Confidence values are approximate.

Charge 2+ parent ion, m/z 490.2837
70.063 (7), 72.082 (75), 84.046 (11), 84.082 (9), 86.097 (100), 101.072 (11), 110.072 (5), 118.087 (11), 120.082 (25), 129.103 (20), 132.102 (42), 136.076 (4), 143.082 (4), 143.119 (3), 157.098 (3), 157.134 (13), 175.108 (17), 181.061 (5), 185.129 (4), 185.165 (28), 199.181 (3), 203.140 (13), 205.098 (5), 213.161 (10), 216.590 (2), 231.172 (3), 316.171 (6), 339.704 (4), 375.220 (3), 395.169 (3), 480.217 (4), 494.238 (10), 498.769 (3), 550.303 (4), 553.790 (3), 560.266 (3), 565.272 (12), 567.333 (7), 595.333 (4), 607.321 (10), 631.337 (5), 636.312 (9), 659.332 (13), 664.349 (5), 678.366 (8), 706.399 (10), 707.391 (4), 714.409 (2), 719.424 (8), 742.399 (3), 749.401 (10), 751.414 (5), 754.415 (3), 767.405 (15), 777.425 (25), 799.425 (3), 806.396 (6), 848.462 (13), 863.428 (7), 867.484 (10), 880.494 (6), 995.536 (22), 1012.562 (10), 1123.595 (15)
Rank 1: VLAEHGVAAL, 0.99
PTMs: none
Theoretical neutral mass: 978.5498 Da
Explained intensity: 59%
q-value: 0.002
Protein match: Acyl-CoA synthetase short-chain family member 3, mitochondrial (ACSS3, Q9H6R3)
Protein's organism: Homo sapiens
Neutral mass: 978.553 Da
Order taken from the database: A3-E4
Ions assigned: y(1) 132.102 | y(2) 203.140 | y(6) 567.333 | y(8) 767.405 | y(9) 880.494 | b(2) 213.161 | b(5) 550.303 | b(6) 607.321 | b(7) 706.399 | b(8) 777.425 | b(9) 848.462 | y(2)-H2O 185.129 | y(7)-H2O 678.366 | y(8)-H2O 749.401 | a(2) 185.165 | int(GV-CO) 129.103 | int(AA) 143.082 | int(GV) 157.098 | int(AEHG) 395.169 | imm(V) 72.082 | imm(E-H2O) 84.046 | imm(L/I) 86.097 | imm(H) 110.072

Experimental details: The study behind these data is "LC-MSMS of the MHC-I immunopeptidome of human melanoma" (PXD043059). The biological material was derived from Homo sapiens. The sample: extract: MHC class I immunoprecipitated peptides. Enzyme: none (no digestion step). The mass spectrometer was orbitrap.